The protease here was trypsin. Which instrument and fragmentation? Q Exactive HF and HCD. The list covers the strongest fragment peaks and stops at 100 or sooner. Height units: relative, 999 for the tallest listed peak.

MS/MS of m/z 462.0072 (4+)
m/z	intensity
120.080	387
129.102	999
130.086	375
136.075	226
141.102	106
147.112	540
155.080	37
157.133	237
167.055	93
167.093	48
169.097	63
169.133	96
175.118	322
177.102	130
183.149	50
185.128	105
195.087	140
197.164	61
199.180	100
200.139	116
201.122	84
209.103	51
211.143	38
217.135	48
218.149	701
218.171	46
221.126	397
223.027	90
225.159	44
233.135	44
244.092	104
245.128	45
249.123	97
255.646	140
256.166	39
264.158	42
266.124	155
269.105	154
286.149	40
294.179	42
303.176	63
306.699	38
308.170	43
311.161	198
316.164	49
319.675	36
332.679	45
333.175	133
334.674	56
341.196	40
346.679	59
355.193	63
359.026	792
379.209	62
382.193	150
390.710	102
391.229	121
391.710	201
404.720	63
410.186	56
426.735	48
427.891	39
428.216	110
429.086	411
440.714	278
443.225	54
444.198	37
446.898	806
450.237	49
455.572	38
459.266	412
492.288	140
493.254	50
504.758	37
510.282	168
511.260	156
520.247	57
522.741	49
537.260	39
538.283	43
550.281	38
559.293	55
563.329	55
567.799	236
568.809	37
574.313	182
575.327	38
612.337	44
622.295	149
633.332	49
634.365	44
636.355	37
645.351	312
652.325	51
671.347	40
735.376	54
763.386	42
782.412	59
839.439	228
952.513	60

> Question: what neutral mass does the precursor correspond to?
It is 1844.000 Da, since (m/z − 1.00728) × 4 gives that value.

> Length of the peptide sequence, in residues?
Peptide length = 17 residues.

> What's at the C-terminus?
Lysine (K)

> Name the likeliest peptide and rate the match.
KLMHQAALLGHALQDAK
Confidence: almost certain

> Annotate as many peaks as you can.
{"129.10": "y1-H2O", "218.15": "y2", "147.11": "y1", "130.09": "y1-NH3", "645.35": "y6", "839.44": "y8", "391.71": "y7^2+", "311.16": "b5-NH3^2+", "574.31": "y5", "510.28": "b4", "266.12": "internal-GHA", "382.19": "b7-NH3^2+", "255.65": "b4^2+", "333.18": "y3", "200.14": "y2-H2O", "390.71": "b7^2+", "201.12": "y2-NH3", "355.19": "b6^2+", "379.21": "internal-LGHA", "952.51": "y9", "346.68": "b6-NH3^2+", "782.41": "y7", "443.23": "y4-H2O", "493.25": "b4-NH3", "167.09": "y3^2+", "225.16": "b2-NH3", "308.17": "internal-LGH", "763.39": "b7-NH3", "256.17": "internal-AAL", "636.36": "b12^2+", "319.68": "b5^2+"}

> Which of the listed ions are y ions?
y1, y2, y3, y5, y6, y7, y8 and y9.

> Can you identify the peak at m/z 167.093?
That's y3^2+ at m/z 167.093, in other words the last 3 residues (DAK), charge 2+.